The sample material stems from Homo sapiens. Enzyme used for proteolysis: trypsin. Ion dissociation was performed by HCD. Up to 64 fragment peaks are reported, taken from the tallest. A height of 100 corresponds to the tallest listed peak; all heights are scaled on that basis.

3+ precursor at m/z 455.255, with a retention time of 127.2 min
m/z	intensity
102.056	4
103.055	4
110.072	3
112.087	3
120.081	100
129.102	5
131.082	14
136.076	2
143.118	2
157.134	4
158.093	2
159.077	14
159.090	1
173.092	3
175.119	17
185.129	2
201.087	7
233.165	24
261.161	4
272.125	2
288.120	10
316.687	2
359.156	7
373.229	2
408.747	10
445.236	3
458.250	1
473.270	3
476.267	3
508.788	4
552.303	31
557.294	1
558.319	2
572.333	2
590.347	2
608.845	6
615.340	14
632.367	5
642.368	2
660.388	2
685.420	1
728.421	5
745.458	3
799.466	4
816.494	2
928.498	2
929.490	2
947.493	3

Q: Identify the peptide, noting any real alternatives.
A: {"FLSAEAIGIMRR": "confident"}

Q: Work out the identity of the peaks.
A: 175.12 y1, 632.37 y5, 316.69 y5²⁺, 745.46 y6, 373.23 y6²⁺, 816.49 y7, 408.75 y7²⁺, 473.27 y8²⁺, 508.79 y9²⁺, 552.30 y10²⁺, 608.85 y11²⁺, 261.16 b2, 158.09 y1-NH3, 445.24 y3-NH3, 558.32 y4-NH3, 615.34 y5-NH3, 728.42 y6-NH3, 799.47 y7-NH3, 928.50 y8-NH3, 233.17 a2, 131.08 internal SA-CO, 157.13 internal AI-CO, 159.08 internal SA, 173.09 internal AE-CO, 185.13 internal AI, 201.09 internal AE, 272.13 internal AEA, 288.12 internal SAE, 359.16 internal SAEA, 102.06 imm. E, 112.09 imm. R-NH3, 120.08 imm. F